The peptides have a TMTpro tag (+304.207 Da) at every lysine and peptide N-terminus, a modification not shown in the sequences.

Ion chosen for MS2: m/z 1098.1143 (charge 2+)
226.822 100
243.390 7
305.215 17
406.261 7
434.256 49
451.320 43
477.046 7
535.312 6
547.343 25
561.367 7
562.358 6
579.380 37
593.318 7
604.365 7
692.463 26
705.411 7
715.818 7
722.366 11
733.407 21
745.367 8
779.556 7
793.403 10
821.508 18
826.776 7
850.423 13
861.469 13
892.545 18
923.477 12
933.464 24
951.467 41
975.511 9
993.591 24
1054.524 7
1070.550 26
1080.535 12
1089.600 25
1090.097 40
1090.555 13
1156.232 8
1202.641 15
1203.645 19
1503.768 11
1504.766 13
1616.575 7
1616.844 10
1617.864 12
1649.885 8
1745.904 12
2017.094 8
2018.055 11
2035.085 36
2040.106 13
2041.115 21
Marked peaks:
mz,ion
305.215,intact tag
406.261,a1
434.256,b1
451.320,y1
547.343,b2
561.367,y2-H2O
562.358,y2-NH3
579.380,y2
604.365,b3
692.463,y3
705.411,a4
733.407,b4
821.508,y4
861.469,b5
892.545,y5
975.511,b6
993.591,y6
1089.600,precursor-NH3++
1090.097,precursor-NH3++ M+1
1202.641,b8
1203.645,b8 M+1
1503.768,b11
1504.766,b11 M+1
1616.844,b12
ID: EIGEQNNLTAEIQK
Estimated confidence: confident, 99%
Alternative assignments: n/a
Modified residues: only the fixed ones; Elemental formula: C82[13C]14H161N21[15N]4O32; Backbone bonds with an ion: 12 of 13; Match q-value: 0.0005; Protein: S1 motif domain-containing protein (Bd0954, Q6MPA5); Residues: 76-89; Residues the ladder does not order: N7-L8

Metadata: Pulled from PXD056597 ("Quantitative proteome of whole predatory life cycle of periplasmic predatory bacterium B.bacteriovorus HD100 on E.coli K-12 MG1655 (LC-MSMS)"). The sample under study is from Bdellovibrio bacteriovorus HD100. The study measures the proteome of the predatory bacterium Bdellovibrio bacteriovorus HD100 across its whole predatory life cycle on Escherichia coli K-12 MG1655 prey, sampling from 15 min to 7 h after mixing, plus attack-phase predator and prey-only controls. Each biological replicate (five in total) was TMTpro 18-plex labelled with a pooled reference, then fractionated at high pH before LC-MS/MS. The sample: strain: HD100 and K-12 MG1655; material: cell pellet; genotype: wild type; medium: Ca/HEPES buffer. The proteins underwent trypsin digestion. Source instrument: Orbitrap Fusion Lumos.